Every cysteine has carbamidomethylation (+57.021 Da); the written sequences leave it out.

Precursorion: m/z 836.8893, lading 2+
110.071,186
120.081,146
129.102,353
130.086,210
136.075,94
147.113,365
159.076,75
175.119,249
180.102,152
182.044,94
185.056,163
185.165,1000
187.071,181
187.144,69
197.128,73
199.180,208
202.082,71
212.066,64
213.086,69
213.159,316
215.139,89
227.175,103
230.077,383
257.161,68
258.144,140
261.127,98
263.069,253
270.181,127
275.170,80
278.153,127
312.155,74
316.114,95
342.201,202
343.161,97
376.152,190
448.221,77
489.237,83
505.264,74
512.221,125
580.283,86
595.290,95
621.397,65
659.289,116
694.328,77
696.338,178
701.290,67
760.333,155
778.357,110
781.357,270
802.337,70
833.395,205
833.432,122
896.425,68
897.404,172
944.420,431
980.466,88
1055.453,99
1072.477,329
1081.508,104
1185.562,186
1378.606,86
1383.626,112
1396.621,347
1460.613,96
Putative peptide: VIGEETFHTFSM(ox)MK (prob. 95%)
Mods: oxidation on M12
Formula: C74H113N17O23S2
Error: +0.2 ppm
Backbone bonds with an ion: 8 of 13
Precursor neutral mass: 1671.764 Da
Stretches of unproven order: V1-I2, E4-F7, S11-M12
Explained peaks: y1 147.113; y2 278.153; y4 512.221; y5 659.289; y6 760.333; y7 897.404; y12 1460.613; b2 213.159; b3 270.181; y1-H2O 129.102; y1-NH3 130.086; y2-NH3 261.127; y5-CH4SO 595.290; y6-CH4SO 696.338; y7-CH4SO 833.395; y8-CH4SO 980.466; y9-CH4SO 1081.508; y12-CH4SO 1396.621; y13-H2O²⁺ 778.357; b8-H2O²⁺ 448.221; a2 185.165; GEE internal 316.114; immonium H 110.071; immonium F 120.081

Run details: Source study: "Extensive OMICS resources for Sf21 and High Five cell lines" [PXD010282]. Organisms in this study: Spodoptera frugiperda and Trichoplusia ni. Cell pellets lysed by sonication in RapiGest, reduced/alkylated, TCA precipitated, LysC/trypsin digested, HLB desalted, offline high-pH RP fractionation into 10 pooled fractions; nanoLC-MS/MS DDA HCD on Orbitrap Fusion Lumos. The sample: strain: Sf21; material: cells; extract: tryptic peptides, high pH reversed-phase prefractionated; method: MaxQuant Andromeda peak list, HCD FTMS. Protease: trypsin. Processing: isotope clusters collapsed and converted to charge 1; other peaks left as measured.